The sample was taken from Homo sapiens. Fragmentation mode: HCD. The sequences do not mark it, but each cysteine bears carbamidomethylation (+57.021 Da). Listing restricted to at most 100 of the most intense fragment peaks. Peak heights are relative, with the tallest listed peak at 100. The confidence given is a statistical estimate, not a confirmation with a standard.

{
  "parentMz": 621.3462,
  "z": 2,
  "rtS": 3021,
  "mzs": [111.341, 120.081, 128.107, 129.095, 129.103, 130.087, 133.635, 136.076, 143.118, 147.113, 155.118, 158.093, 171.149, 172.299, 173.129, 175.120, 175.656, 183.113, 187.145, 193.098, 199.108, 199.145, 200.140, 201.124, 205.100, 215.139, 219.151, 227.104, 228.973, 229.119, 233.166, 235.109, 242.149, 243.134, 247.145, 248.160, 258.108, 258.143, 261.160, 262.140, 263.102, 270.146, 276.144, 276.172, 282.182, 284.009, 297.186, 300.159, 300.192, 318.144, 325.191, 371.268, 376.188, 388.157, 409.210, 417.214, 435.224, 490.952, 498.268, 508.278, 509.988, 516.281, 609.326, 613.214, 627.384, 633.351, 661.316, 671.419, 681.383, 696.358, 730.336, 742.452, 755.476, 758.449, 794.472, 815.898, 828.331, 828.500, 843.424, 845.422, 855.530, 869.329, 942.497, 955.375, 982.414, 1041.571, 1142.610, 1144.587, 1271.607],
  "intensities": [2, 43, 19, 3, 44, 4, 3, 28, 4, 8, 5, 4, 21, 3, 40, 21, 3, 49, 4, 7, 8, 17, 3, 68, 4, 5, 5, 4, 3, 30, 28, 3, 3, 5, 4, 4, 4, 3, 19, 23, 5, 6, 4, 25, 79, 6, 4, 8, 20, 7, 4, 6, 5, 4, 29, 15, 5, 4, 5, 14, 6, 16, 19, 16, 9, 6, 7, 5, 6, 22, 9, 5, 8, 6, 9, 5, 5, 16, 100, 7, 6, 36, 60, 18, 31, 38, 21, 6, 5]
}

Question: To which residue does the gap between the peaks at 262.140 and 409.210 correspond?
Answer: Measured gap 147.070 versus residue mass 147.068: a match to phenylalanine (F).

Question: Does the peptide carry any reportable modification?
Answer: None to report.

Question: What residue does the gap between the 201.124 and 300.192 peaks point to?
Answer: The gap amounts to 99.068; the matching residue is valine (V) at residue mass 99.068.

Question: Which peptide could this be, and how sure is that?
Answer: VTVVFSTVFKD
P(correct): 0.99

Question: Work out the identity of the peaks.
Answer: 843.424 y7; 282.182 b3-H2O; 201.124 b2; 942.497 y8; 183.113 b2-H2O; 120.081 Imm-F; 173.129 a2; 1041.571 y9; 409.210 y3; 276.172 internal FK; 262.140 y2; 696.358 y6; 1142.610 y10; 171.149 internal VV-CO; 300.192 b3; 609.326 y5; 199.145 internal VV; 508.278 y4; 219.151 internal VF-CO; 435.224 internal VFST; 247.145 internal VF; 235.109 internal FS

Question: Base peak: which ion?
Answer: Identity of m/z 843.424: y7 - the last 7 residues (FSTVFKD), charge 1+.

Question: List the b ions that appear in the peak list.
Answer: b2 and b3.

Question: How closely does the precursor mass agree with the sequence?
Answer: The error is +6.0 ppm, given a calculated m/z of 621.3424.

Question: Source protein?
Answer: Actin-related protein 2/3 complex subunit 2 (ARPC2, O15144), residues 161 to 171.